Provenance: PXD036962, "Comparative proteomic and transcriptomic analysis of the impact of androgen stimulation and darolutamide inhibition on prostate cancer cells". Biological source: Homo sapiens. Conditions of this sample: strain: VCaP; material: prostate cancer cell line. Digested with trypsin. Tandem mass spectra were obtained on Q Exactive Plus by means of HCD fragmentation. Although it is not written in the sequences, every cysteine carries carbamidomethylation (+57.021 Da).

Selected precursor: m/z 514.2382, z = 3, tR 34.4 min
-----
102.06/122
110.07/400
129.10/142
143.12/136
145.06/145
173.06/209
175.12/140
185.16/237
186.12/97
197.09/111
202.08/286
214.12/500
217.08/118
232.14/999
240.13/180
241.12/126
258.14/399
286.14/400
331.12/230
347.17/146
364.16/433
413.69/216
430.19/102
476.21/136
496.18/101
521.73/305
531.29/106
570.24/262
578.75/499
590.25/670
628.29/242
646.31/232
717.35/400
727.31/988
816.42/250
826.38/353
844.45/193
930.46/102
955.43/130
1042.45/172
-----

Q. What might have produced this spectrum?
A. N[Deamidated]GLVNSEVHNEDGR
Reliability: probable
Alternatives: -

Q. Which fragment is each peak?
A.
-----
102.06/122 imm E
110.07/400 imm H
129.10/142 n/a
143.12/136 n/a
145.06/145 a2
173.06/209 b2
175.12/140 y1
185.16/237 n/a
186.12/97 internal-VN-CO
197.09/111 n/a
202.08/286 internal-NS
214.12/500 internal-VN
217.08/118 internal-SE
232.14/999 y2
240.13/180 n/a
241.12/126 n/a
258.14/399 a3
286.14/400 b3
331.12/230 internal-NSE
347.17/146 y3
364.16/433 y6++
413.69/216 y7++
430.19/102 internal-VNSE
476.21/136 y4
496.18/101 internal-HNED
521.73/305 y9++
531.29/106 n/a
570.24/262 y10-NH3++
578.75/499 y10++
590.25/670 y5
628.29/242 y11++
646.31/232 n/a
717.35/400 n/a
727.31/988 y6
816.42/250 n/a
826.38/353 y7
844.45/193 n/a
930.46/102 n/a
955.43/130 y8
1042.45/172 y9
-----

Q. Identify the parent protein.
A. Transmembrane protein 106B (TMEM106B, Q9NUM4), residues 28 to 41.

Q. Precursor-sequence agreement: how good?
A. Theoretical m/z = 514.2377, thus error = +0.9 ppm.

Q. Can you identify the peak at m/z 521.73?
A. m/z 521.73 is identified as y9++, representing the last 9 residues (SEVHNEDGR), charge 2+.